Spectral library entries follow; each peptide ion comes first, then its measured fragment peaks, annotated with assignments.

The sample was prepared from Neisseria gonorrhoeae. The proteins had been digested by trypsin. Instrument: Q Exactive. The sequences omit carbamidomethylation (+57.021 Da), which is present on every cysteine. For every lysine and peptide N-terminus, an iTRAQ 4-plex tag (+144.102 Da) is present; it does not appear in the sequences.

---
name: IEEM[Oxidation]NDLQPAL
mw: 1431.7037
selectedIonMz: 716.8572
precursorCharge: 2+
mz: [110.0717, 120.0813, 136.0759, 141.1023, 145.1086, 159.0918, 163.1190, 167.0818, 169.0974, 175.1193, 203.0662, 229.2083, 230.1985, 258.1934, 272.1751, 273.1673, 276.1502, 291.2150, 300.1926, 315.1775, 316.1009, 323.2123, 350.6995, 362.2523, 387.2375, 389.2347, 401.2263, 405.2699, 500.2945, 504.2524, 516.2778, 517.2902, 571.3350, 572.3486, 599.3150, 600.3411, 617.3517, 618.3438, 619.2673, 645.4194, 663.3073, 690.3188, 699.3969, 742.9987, 743.1353, 743.4718, 782.4279, 789.3832, 800.4407, 811.4333, 828.3865, 829.4368, 886.4260, 892.3825, 896.4902, 904.4102, 907.4614, 913.5106, 1001.4703, 1005.4763, 1017.5013, 1130.5808, 1133.5273, 2001.9329]
h: [23, 17, 20, 30, 64, 29, 31, 9, 40, 32, 10, 100, 13, 16, 11, 10, 10, 60, 41, 9, 20, 13, 9, 10, 13, 9, 15, 11, 11, 33, 23, 17, 16, 9, 11, 10, 34, 16, 12, 11, 17, 26, 26, 9, 12, 12, 31, 35, 20, 25, 45, 36, 10, 65, 10, 37, 16, 16, 19, 25, 23, 16, 15, 51]
ion: [null, null, null, null, "intact tag", null, null, null, null, null, null, null, "a1", "b1", null, null, null, null, "y3", null, null, null, null, null, "b2", null, null, null, null, null, "b3", null, null, null, "b4-CH4SO", null, null, null, null, null, "b4", null, null, null, null, null, null, null, null, null, "b6-CH4SO", null, null, "b6", null, null, null, null, null, "b7", null, null, "b8", null]
Probability: 99%

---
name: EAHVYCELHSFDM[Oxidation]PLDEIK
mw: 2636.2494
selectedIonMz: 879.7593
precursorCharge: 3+
mz: [110.0716, 136.0758, 145.1087, 227.2141, 231.2149, 246.1573, 274.1534, 282.2091, 291.2152, 345.1895, 362.1704, 404.2243, 404.2993, 432.1941, 454.2554, 482.2514, 515.3323, 516.3844, 517.3087, 533.3432, 553.3222, 563.4113, 581.3152, 615.4437, 648.3699, 728.5284, 743.1396, 744.3789, 745.3668, 797.5488, 815.5610, 816.8735, 818.4910, 836.4999, 858.5220, 858.7514, 859.5042, 870.4580, 904.4046, 910.6281, 928.6476, 941.5469, 979.5803, 1033.4526, 1056.5834, 1094.5988, 1141.5713, 1146.5426, 1203.6382, 1240.6332, 1255.6042, 1283.5907, 1290.6660, 1352.6106, 1354.7069, 1370.6245, 1551.7258, 1612.8397, 1633.7224, 1706.8867, 1756.9368, 2429.1636, 2555.2510, 2637.3123]
h: [22, 5, 14, 31, 35, 5, 7, 6, 45, 8, 6, 6, 24, 7, 12, 24, 5, 6, 5, 16, 6, 14, 24, 6, 9, 7, 8, 9, 5, 20, 11, 7, 12, 20, 17, 7, 7, 6, 6, 15, 8, 18, 25, 32, 7, 15, 13, 23, 11, 11, 6, 14, 10, 8, 5, 7, 12, 16, 16, 8, 100, 4, 11, 8]
ion: ["imm(H)", "imm(Y)", "intact tag", null, null, "a1", "b1", null, "y1", "b2", null, null, "y2", null, "a3", "b3", "y3-H2O", null, null, "y3", "a4", null, "b4", null, "y4", null, null, "b5", null, null, null, "b12++", null, null, "y6", null, null, null, "b6", null, null, "y7-CH4SO", null, "b7", null, null, null, "b8", "y9-CH4SO", null, "a9", "b9", "y10-CH4SO", "b10-H2O", null, "b10", null, null, null, null, null, null, null, null]
Probability: 99%